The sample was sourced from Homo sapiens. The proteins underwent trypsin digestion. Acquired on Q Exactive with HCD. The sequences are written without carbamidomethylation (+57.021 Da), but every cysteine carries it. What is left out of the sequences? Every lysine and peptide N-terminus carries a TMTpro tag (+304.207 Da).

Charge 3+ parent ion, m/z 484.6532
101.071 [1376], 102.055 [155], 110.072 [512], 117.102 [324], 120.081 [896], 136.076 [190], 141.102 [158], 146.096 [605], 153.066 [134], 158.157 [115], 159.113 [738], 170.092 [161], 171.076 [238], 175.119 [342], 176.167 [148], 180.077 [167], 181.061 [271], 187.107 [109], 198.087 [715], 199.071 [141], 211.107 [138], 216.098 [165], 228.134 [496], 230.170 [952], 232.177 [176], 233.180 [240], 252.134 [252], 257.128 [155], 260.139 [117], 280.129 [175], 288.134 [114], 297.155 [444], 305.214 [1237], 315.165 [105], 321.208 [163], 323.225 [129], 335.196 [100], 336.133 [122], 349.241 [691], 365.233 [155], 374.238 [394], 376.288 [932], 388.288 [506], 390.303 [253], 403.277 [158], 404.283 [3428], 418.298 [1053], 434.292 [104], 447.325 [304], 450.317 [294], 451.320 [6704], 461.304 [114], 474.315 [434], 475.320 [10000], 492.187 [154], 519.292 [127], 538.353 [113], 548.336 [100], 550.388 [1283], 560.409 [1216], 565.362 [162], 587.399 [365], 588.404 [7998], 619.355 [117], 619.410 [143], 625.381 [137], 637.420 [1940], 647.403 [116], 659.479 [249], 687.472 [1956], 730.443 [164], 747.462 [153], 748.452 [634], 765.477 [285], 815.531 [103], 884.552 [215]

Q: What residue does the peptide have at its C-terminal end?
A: K, that is, lysine.

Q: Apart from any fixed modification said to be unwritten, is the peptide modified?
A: The answer is no.

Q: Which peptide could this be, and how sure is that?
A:
1. VAIVQSVK	almost certain

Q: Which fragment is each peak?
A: 475.320 -> b2 | 588.404 -> b3 | 451.320 -> y1 | 404.283 -> b1 | 687.472 -> b4 | 637.420 -> y3 | 101.071 -> imm(Q) | 550.388 -> y2 | 305.214 -> tag ion | 560.409 -> a3 | 376.288 -> a1 | 159.113 -> internal SV-CO | 198.087 -> internal QS-H2O | 748.452 -> y4-NH3 | 228.134 -> internal VQ | 297.155 -> internal VQS-H2O | 374.238 -> y4-H2O²⁺ | 447.325 -> a2 | 765.477 -> y4 | 659.479 -> a4 | 884.552 -> b6-H2O | 216.098 -> internal QS | 747.462 -> y4-H2O | 619.410 -> y3-H2O | 187.107 -> internal SV | 315.165 -> internal VQS | 434.292 -> y1-NH3 | 815.531 -> b5